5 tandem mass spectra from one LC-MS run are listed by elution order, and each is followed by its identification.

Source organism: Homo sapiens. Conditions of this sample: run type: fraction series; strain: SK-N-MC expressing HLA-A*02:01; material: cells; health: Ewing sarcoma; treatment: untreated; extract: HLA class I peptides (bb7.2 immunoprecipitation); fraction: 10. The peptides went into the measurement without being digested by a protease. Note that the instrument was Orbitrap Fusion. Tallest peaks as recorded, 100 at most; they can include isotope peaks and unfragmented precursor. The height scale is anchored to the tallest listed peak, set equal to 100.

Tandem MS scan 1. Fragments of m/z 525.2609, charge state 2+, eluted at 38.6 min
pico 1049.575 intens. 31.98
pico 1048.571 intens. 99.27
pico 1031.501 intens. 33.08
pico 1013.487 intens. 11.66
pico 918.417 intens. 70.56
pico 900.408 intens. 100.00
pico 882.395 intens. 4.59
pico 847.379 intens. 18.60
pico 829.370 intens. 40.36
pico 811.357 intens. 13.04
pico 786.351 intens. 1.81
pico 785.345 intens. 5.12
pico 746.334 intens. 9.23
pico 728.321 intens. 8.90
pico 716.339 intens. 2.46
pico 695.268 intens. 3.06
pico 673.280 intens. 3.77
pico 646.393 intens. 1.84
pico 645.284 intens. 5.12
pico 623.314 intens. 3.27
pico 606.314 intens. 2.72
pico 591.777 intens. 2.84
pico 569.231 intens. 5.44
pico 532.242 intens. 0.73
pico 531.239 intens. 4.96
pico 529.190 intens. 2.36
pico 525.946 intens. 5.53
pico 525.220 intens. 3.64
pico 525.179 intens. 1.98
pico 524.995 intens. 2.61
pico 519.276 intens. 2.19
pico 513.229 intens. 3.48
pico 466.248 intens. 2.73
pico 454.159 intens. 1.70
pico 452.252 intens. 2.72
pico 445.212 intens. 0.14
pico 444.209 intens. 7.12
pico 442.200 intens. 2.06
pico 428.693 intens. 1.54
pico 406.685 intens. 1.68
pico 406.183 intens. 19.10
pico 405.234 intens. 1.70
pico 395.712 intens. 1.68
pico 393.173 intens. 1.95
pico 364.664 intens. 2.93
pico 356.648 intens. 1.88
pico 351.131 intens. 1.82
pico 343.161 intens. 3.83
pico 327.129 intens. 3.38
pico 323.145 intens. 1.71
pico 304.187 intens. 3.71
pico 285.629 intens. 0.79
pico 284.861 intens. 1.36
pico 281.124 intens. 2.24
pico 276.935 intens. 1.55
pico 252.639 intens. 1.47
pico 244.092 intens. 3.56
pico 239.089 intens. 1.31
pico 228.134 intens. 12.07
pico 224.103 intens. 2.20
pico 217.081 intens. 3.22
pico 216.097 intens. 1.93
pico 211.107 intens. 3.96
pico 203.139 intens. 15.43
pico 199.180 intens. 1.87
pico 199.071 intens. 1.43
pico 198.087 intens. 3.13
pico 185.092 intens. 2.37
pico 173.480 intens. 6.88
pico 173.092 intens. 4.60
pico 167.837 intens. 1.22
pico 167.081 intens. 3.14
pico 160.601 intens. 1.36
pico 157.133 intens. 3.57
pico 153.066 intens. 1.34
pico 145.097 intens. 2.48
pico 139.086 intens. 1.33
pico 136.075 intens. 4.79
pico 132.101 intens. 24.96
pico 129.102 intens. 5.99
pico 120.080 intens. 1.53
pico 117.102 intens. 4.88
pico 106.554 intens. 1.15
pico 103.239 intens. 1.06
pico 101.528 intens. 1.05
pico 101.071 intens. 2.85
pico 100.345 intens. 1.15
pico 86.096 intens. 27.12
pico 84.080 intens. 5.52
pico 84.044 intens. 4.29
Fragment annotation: Q-NH3 immonium 84.044, L/I immonium 86.096, Q immonium 101.071, y1 132.101, internal TA-CO 145.097, internal TA 173.092, internal GGT-H2O 198.087, internal DT-H2O 199.071, y2 203.139, b2-NH3 211.107, internal GGT 216.097, internal DT 217.081, b2 228.134, internal QD 244.092, y3 304.187, b3 343.161, y4 405.234, b4 444.209, b4 iso1 445.212, b5-H2O 513.229, y6 519.276, b5 531.239, b5 iso1 532.242, y7 606.314, b7 645.284, b8-H2O 728.321, b8 746.334, b9-H2O 829.370, b9 847.379, b10-H2O 900.408, b10 918.417
Possible identities:
  VQDTSGGTTAL | firm
Chemical formula: C42H72N12O19; Protein match: DNA damage-binding protein 1 (DDB1, Q16531); Residues: 742-752; Observed mass: 1048.507 Da

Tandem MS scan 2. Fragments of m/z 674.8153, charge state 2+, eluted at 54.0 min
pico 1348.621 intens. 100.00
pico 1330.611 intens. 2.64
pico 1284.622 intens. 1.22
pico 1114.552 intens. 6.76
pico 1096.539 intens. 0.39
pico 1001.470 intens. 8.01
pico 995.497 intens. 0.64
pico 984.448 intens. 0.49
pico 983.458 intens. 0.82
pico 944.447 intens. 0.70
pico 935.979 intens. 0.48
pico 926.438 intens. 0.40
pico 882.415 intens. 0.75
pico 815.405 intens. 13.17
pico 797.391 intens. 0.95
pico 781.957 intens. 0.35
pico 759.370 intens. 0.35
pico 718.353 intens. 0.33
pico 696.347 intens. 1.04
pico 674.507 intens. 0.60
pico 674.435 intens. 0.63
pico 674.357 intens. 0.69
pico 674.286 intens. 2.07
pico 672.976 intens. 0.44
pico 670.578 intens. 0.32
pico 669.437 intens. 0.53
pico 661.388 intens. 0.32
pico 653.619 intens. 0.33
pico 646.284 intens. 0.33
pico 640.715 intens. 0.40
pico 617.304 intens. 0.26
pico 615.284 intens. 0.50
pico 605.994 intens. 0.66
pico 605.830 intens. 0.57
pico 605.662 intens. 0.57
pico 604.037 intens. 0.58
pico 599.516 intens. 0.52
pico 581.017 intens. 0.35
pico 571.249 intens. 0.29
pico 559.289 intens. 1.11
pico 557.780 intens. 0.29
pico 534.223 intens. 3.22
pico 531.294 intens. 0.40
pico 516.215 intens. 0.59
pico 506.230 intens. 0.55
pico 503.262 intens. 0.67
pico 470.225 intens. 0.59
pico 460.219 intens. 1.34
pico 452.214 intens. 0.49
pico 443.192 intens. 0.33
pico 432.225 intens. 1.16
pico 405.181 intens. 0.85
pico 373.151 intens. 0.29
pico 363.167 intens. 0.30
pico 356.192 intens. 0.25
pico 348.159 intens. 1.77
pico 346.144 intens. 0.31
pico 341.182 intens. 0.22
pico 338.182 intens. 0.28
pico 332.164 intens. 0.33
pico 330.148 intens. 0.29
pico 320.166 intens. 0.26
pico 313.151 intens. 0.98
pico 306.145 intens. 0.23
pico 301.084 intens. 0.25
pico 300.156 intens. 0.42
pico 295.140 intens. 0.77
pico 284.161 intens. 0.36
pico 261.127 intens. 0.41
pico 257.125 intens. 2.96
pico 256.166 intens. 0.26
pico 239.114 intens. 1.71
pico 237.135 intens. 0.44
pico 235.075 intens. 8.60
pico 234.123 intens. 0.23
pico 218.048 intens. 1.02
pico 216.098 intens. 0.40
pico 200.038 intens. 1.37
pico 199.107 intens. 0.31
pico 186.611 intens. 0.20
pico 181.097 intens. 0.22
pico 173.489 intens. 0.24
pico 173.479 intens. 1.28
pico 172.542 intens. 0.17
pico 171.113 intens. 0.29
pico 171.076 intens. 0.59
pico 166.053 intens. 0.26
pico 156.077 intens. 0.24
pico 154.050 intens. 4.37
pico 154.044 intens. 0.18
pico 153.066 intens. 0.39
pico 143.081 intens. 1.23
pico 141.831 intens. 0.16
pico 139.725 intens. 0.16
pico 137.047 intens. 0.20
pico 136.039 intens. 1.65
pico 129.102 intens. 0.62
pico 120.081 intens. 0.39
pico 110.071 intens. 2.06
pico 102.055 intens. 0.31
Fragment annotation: y1-H2O 102.055, H immonium 110.071, F immonium 120.081, b2-CH4SO 171.076, b2 235.075, y2-H2O 239.114, y2 257.125, b3-CH4SO 284.161, internal PTN-H2O 295.140, internal IGE 300.156, internal PTN 313.151, a3 320.166, b3-H2O 330.148, y3-H2O 338.182, b4-CH4SO 341.182, b3 348.159, y3 356.192, internal TNF 363.167, b4 405.181, internal PTNF 460.219, b5-CH4SO 470.225, y4 503.262, a5 506.230, b5-H2O 516.215, b5 534.223, y10 2+ 557.780, internal PTNFV 559.289, b11 2+ 615.284, y5 617.304, internal PTNFVH 696.347, y6 718.353, y7-H2O 797.391, y7 815.405, y8-H2O 926.438, y8 944.447, y9-H2O 983.458, y9-NH3 984.448, y9 1001.470, y10-H2O 1096.539, y10 1114.552, p 1348.621
Possible identities:
  SM[Oxidation]IGEPTNFVHT | good
Chemical formula: C58H89N15O20S; Protein match: CDC42 small effector protein 2 (CDC42SE2, Q9NRR3); Residues: 27-38; Observed mass: 1347.616 Da

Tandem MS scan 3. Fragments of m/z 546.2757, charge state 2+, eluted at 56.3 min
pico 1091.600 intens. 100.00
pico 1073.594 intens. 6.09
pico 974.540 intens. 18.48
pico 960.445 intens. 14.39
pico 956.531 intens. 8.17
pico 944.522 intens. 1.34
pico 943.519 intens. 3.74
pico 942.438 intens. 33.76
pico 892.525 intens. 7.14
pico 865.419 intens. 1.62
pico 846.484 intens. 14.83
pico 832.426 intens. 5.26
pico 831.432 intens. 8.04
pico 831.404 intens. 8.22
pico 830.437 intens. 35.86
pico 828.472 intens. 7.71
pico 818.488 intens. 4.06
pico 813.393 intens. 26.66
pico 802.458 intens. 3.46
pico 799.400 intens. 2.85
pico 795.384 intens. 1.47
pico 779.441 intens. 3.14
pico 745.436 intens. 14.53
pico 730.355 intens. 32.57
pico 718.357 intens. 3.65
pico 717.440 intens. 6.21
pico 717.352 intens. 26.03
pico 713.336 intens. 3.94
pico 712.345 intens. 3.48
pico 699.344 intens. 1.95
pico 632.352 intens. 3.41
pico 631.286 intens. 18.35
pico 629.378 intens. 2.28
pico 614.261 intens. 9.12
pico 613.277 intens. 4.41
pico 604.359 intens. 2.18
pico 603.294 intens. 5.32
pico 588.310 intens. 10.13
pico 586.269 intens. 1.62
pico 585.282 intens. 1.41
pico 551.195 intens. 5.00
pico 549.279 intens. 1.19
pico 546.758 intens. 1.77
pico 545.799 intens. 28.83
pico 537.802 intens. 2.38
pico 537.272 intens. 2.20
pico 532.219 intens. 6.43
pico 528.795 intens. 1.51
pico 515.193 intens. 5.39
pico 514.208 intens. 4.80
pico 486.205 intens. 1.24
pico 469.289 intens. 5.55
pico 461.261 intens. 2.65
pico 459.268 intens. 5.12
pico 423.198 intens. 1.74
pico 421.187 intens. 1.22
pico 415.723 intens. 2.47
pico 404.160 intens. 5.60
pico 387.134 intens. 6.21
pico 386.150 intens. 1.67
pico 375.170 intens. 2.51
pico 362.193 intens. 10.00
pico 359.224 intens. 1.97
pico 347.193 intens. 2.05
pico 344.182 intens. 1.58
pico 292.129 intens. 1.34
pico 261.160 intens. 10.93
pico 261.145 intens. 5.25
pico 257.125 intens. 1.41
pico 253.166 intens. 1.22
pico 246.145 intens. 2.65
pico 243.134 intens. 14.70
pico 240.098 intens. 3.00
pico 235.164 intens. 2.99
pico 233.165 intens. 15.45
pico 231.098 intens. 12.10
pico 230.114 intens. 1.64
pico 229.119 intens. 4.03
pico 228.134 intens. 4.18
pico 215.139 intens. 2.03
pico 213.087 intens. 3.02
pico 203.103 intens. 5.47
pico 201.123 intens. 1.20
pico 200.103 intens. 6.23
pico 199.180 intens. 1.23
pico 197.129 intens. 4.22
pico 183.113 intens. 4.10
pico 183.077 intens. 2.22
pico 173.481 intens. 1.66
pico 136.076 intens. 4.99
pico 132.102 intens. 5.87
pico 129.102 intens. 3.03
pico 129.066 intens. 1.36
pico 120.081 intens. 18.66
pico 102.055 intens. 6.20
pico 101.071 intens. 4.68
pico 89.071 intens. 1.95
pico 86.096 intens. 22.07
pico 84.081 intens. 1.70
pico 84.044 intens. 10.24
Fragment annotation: E-H2O immonium 84.044, L/I immonium 86.096, a1 101.071, E immonium 102.055, y1 132.102, b2-NH3 240.098, y2-H2O 243.134, b2 257.125, y2 261.145, y3-H2O 344.182, y3 362.193, internal M[Oxidation]QV 375.170, b3-H2O 386.150, b3-NH3 387.134, b3 404.160, y4 461.261, b4-H2O 514.208, b4-NH3 515.193, b4 532.219, p-H2O 2+ 537.272, a5 603.294, b5-H2O 613.277, b5-NH3 614.261, b5 631.286, b6-H2O 712.345, b6-NH3 713.336, b6 730.355, b7-H2O 813.393, b7 831.404, b8-H2O 942.438, b8 960.445
Possible identities:
  QQM[Oxidation]QVVTEL | firm
Chemical formula: C45H78N12O17S; Protein match: Homeobox protein PKNOX1 (PKNOX1, P55347); Residues: 16-24; Observed mass: 1090.537 Da
Likely also present: AQIRYLTQV (2+, m/z 546.32): b2 200.103, y2 246.145, y3 347.193, b4 469.289, b5 632.352, b6 745.436, y6 779.441, b7 846.484, y7 892.525, b8 974.540

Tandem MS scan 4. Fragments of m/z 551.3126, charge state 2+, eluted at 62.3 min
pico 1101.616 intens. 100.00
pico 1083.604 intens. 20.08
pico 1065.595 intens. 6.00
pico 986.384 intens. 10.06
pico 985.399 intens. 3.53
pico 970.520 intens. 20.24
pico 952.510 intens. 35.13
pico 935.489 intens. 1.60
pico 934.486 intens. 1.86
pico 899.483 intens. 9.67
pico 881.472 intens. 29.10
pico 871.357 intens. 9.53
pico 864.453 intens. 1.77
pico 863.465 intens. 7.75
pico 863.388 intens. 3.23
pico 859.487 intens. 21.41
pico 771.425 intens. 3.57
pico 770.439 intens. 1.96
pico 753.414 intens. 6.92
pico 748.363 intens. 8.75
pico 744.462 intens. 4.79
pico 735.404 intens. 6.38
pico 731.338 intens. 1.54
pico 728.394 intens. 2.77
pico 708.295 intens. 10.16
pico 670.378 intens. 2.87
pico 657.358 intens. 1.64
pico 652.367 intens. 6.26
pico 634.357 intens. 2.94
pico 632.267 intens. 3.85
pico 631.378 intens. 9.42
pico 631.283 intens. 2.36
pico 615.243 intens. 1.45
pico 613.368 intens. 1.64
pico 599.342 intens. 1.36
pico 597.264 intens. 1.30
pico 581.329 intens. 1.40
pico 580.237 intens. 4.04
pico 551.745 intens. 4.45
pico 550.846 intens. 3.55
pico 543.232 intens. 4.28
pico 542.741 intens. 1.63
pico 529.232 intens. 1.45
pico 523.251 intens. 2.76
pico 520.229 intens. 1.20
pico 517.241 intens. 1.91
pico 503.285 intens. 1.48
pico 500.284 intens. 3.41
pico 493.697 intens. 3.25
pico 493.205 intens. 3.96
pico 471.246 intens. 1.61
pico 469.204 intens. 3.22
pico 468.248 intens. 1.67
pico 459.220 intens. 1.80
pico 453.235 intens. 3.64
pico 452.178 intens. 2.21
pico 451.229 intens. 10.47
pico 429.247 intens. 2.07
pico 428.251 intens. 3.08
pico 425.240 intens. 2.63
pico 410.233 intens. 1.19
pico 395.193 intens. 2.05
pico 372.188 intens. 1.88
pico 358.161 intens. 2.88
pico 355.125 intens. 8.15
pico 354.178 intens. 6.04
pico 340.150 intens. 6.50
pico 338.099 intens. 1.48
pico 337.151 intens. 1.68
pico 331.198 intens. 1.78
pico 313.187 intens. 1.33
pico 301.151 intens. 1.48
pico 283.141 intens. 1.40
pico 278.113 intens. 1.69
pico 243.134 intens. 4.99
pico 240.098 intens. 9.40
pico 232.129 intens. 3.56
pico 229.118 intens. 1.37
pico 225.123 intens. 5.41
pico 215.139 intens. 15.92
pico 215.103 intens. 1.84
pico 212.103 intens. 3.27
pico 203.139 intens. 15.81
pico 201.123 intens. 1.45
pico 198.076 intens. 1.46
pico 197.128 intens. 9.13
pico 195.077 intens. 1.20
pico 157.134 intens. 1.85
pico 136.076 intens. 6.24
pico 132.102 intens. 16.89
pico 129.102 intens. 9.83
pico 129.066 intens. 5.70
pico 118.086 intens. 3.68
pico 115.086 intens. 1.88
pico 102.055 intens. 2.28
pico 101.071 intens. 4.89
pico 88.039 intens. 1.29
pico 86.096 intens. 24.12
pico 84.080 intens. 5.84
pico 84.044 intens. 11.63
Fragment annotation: E-H2O immonium 84.044, K-NH3 immonium 84.080, L/I immonium 86.096, D immonium 88.039, Q immonium 101.071, a1 102.055, y1 132.102, internal LD-CO 201.123, y2 203.139, a2 215.139, b2-H2O 225.123, internal LD 229.118, b2 243.134, internal ATQ-H2O 283.141, internal ATQ 301.151, y3-H2O 313.187, y3 331.198, b3-H2O 340.150, b3 358.161, internal ATQA 372.188, internal DLKA 428.251, internal KATQ 429.247, b4-H2O 453.235, b4 471.246, y5 503.285, b5-H2O 581.329, b5 599.342, y6-H2O 613.368, y6 631.378, b6-H2O 652.367, b6 670.378, y7 744.462, b7-H2O 753.414, b7 771.425, y8 859.487, b8-H2O 881.472, b8 899.483, b9-H2O 952.510, b9 970.520, p 1101.616
Possible identities:
  ELDLKATQAL | firm
Chemical formula: C48H84N12O17; Protein match: Eukaryotic initiation factor 4A-I (EIF4A1, P60842); Residues: 95-104; Observed mass: 1100.611 Da

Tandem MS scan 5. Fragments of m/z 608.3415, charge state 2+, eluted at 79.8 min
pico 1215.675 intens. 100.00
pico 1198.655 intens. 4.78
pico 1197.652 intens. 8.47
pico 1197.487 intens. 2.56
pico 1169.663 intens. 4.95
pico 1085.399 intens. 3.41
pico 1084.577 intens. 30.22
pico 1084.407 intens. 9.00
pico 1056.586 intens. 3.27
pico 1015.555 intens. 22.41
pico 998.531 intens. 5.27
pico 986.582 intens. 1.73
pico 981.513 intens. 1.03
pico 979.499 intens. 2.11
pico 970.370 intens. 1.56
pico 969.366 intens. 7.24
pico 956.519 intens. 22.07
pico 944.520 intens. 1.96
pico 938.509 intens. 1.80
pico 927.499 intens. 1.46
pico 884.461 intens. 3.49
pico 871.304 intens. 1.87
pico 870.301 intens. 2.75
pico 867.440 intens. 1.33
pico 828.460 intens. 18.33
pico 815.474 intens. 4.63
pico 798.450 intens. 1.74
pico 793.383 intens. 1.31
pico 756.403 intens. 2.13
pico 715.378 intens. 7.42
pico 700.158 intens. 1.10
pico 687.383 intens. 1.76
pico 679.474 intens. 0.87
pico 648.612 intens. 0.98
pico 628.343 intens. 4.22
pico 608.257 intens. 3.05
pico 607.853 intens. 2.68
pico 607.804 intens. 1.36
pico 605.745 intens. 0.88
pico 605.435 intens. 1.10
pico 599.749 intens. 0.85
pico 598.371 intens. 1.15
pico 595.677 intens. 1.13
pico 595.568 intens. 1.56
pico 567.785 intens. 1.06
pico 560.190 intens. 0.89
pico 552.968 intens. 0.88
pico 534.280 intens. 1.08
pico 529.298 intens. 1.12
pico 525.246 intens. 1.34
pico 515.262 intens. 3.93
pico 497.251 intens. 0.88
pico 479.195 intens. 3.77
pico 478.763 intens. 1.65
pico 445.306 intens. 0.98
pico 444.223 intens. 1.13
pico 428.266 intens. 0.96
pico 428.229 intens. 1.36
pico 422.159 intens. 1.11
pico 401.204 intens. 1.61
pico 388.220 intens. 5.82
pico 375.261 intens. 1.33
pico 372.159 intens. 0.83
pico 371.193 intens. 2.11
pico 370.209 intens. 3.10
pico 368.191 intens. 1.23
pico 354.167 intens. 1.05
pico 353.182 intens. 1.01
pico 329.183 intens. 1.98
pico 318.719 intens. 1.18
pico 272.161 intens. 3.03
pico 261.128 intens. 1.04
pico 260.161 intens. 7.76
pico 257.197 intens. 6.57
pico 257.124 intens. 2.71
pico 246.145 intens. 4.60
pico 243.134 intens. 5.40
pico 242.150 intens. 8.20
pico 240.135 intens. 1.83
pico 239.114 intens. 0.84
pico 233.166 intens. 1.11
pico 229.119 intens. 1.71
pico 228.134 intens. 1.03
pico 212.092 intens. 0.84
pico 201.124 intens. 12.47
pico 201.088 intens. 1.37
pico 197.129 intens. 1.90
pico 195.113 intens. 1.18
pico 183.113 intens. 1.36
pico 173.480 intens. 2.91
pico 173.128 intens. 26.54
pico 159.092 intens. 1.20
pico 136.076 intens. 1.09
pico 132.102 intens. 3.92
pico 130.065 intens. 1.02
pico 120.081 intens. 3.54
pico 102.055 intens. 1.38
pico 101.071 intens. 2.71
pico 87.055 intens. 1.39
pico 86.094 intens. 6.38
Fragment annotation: L/I immonium 86.094, Q immonium 101.071, E immonium 102.055, y1 132.102, W immonium 159.092, a2 173.128, b2-H2O 183.113, internal AE 201.088, b2 201.124, y2-H2O 242.150, y2-NH3 243.134, internal QQ 257.124, y2 260.161, b3 272.161, internal AEK 329.183, y3-H2O 370.209, y3-NH3 371.193, y3 388.220, b4 401.204, internal WIQ 428.229, internal KWI 428.266, internal EKW 444.223, b8 2+ 478.763, internal AEKW 515.262, b5 529.298, b9-NH3 2+ 534.280, y5 687.383, b6 715.378, y6-NH3 798.450, y6 815.474, b7 828.460, y7-NH3 927.499, b8-H2O 938.509, y7 944.520, b8 956.519, y8-NH3 998.531, y8 1015.555, a9 1056.586, b9 1084.577, p 1215.675
Possible identities:
  SLAEKWIQQI | firm
Chemical formula: C56H90N14O16; Protein match: Janus kinase and microtubule-interacting protein 2 (JAKMIP2, Q96AA8); Residues: 661-670; Observed mass: 1214.668 Da